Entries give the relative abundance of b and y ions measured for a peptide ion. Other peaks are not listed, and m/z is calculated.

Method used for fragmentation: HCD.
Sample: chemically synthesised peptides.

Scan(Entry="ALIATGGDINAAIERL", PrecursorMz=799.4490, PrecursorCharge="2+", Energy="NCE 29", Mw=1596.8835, peakList=[(185.128,823,"b2"),(288.203,126,"y2"),(298.213,714,"b3"),(369.250,236,"b4"),(417.246,198,"y3"),(470.297,96,"b5"),(527.319,30,"b6"),(530.330,174,"y4"),(564.804,20,"y11²⁺"),(584.340,10,"b7"),(601.367,184,"y5"),(615.328,89,"y12²⁺"),(650.846,76,"y13²⁺"),(672.404,141,"y6"),(699.367,70,"b8"),(707.388,44,"y14²⁺"),(763.930,10,"y15²⁺"),(786.447,370,"y7"),(812.451,21,"b9"),(899.531,293,"y8"),(926.494,9,"b10"),(997.531,53,"b11"),(1014.558,136,"y9"),(1068.568,14,"b12"),(1071.579,352,"y10"),(1128.601,999,"y11"),(1229.648,914,"y12"),(1300.686,669,"y13"),(1413.770,83,"y14")])

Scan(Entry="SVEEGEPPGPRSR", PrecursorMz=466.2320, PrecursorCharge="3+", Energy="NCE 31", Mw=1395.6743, peakList=[(175.119,25,"y1"),(187.108,194,"b2"),(258.156,2,"y4²⁺"),(262.151,7,"y2"),(286.667,10,"y5²⁺"),(316.150,24,"b3"),(335.193,46,"y6²⁺"),(383.720,848,"y7²⁺"),(448.241,18,"y8²⁺"),(476.752,328,"y9²⁺"),(515.305,4,"y4"),(541.273,331,"y10²⁺"),(572.326,10,"y5"),(605.794,999,"y11²⁺"),(655.328,8,"y12²⁺"),(669.379,26,"y6"),(766.432,34,"y7")])

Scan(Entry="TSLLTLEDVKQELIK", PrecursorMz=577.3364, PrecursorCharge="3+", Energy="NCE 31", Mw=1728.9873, peakList=[(147.113,242,"y1"),(187.144,224,"y3²⁺"),(189.087,477,"b2"),(260.197,128,"y2"),(302.171,138,"b3"),(373.281,60,"y3"),(379.742,25,"y6²⁺"),(415.255,46,"b4"),(429.276,148,"y7²⁺"),(486.790,59,"y8²⁺"),(502.324,52,"y4"),(516.303,9,"b5"),(551.311,162,"y9²⁺"),(607.853,345,"y10²⁺"),(630.382,137,"y5"),(658.377,999,"y11²⁺"),(714.919,785,"y12²⁺"),(758.477,164,"y6"),(771.461,422,"y13²⁺"),(814.977,140,"y14²⁺"),(857.545,91,"y7"),(972.572,152,"y8"),(1101.615,200,"y9"),(1214.699,84,"y10"),(1315.747,82,"y11"),(1428.831,7,"y12")])

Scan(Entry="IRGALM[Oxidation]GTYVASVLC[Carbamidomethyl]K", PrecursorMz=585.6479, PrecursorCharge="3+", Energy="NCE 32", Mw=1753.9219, peakList=[(147.113,271,"y1"),(270.192,34,"b2"),(307.143,387,"y2"),(329.689,102,"b6²⁺"),(358.200,31,"b7²⁺"),(388.720,37,"y7²⁺"),(408.723,110,"b8²⁺"),(420.228,330,"y3"),(490.255,65,"b9²⁺"),(511.335,267,"b5"),(519.296,130,"y4"),(539.789,34,"b10²⁺"),(606.328,435,"y5"),(658.370,203,"b6"),(677.365,999,"y6"),(714.865,32,"y13²⁺"),(715.392,145,"b7"),(776.433,422,"y7"),(816.440,288,"b8"),(939.497,273,"y8"),(979.503,329,"b9"),(1040.544,62,"y9"),(1078.571,33,"b10"),(1097.566,38,"y10")])

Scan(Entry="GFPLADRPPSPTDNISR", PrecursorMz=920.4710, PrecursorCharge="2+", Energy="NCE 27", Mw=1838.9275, peakList=[(175.119,135,"y1"),(489.278,637,"y4"),(620.326,999,"y11²⁺"),(677.839,36,"y12²⁺"),(733.357,26,"b14²⁺"),(757.399,187,"b7"),(802.405,42,"y7"),(818.426,94,"y15²⁺"),(889.437,41,"y8"),(986.490,24,"y9"),(1038.537,33,"b10"),(1083.543,283,"y10"),(1351.664,389,"b13"),(1665.823,44,"b16")])

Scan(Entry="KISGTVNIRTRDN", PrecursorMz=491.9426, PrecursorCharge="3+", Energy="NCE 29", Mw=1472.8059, peakList=[(133.061,13,"y1"),(242.186,46,"b2"),(248.088,2,"y2"),(329.218,5,"b3"),(387.714,1,"y6²⁺"),(404.189,2,"y3"),(444.736,2,"y7²⁺"),(487.287,8,"b5"),(494.270,7,"y8²⁺"),(505.237,7,"y4"),(544.794,9,"y9²⁺"),(573.305,64,"y10²⁺"),(586.356,2,"b6"),(616.821,999,"y11²⁺"),(673.363,440,"y12²⁺"),(700.399,3,"b7")])

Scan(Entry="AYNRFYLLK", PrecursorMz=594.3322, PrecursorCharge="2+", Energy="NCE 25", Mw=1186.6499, peakList=[(147.113,890,"y1"),(235.108,55,"b2"),(260.197,619,"y2"),(349.151,7,"b3"),(373.281,126,"y3"),(408.195,98,"b6²⁺"),(464.737,162,"b7²⁺"),(477.282,45,"y7²⁺"),(505.252,67,"b4"),(521.279,50,"b8²⁺"),(536.344,60,"y4"),(558.814,71,"y8²⁺"),(652.320,76,"b5"),(683.413,40,"y5"),(815.383,299,"b6"),(839.514,12,"y6"),(928.468,999,"b7"),(953.557,64,"y7"),(1041.552,921,"b8")])

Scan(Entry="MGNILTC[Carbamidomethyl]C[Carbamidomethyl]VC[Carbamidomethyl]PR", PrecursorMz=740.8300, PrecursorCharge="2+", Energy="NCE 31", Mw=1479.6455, peakList=[(175.119,233,"y1"),(272.172,114,"y2"),(303.112,469,"b3"),(416.196,129,"b4"),(432.202,93,"y3"),(529.280,91,"b5"),(691.301,128,"y5"),(851.332,406,"y6"),(952.380,999,"y7"),(1065.464,850,"y8"),(1178.548,97,"y9")])

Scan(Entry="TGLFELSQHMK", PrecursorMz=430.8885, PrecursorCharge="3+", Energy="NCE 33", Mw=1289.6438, peakList=[(147.113,504,"y1"),(159.076,526,"b2"),(272.160,256,"b3"),(278.153,289,"y2"),(315.655,82,"y5²⁺"),(372.197,146,"y6²⁺"),(415.212,536,"y3"),(419.229,76,"b4"),(436.718,62,"y7²⁺"),(510.253,219,"y8²⁺"),(543.271,144,"y4"),(548.271,36,"b5"),(566.795,28,"y9²⁺"),(630.303,999,"y5"),(743.387,996,"y6"),(748.388,27,"b7"),(872.429,549,"y7"),(1019.498,258,"y8")])

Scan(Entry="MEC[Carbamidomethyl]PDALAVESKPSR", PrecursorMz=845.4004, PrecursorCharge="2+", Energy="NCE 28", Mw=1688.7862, peakList=[(175.119,261,"y1"),(261.090,235,"b2"),(359.204,320,"y3"),(421.121,494,"b3"),(574.331,171,"y5"),(635.344,532,"y12²⁺"),(715.359,880,"y13²⁺"),(779.880,166,"y14²⁺"),(802.442,227,"y7"),(873.479,576,"y8"),(986.563,351,"y9"),(1057.600,209,"y10"),(1269.680,999,"y12"),(1429.710,149,"y13")])

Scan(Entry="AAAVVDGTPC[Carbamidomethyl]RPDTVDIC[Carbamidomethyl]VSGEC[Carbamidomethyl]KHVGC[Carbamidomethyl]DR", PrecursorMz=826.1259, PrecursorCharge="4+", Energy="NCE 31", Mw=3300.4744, peakList=[(143.081,397,"b2"),(175.119,295,"y1"),(214.119,999,"b3"),(313.187,392,"b4"),(507.198,360,"y4"),(516.229,104,"y8²⁺"),(606.266,200,"y5"),(652.777,100,"y11²⁺"),(702.311,86,"y12²⁺"),(743.325,250,"y6"),(782.327,76,"y13²⁺"),(838.869,75,"y14²⁺"),(871.420,110,"y7"),(873.051,95,"y22³⁺"),(925.740,128,"y24³⁺"),(942.435,109,"b10"),(1031.451,161,"y8"),(1102.480,79,"y19²⁺"),(1217.515,140,"y10"),(1304.547,159,"y11"),(1403.615,84,"y12")])

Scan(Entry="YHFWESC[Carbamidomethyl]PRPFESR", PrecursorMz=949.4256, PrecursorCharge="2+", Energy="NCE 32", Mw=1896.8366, peakList=[(175.119,185,"y1"),(262.151,809,"y2"),(301.130,999,"b2"),(448.198,642,"b3"),(568.269,183,"y9²⁺"),(635.315,400,"y5"),(725.830,137,"y11²⁺"),(763.320,138,"b5"),(799.364,436,"y12²⁺"),(867.894,204,"y13²⁺"),(888.469,111,"y7"),(1597.722,106,"y12"),(1636.700,396,"b12")])

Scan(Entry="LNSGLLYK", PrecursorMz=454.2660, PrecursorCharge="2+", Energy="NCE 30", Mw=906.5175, peakList=[(147.113,999,"y1"),(228.134,576,"b2"),(310.176,698,"y2"),(372.188,173,"b4"),(423.260,220,"y3"),(485.272,199,"b5"),(593.366,185,"y5"),(680.398,986,"y6"),(794.441,867,"y7")])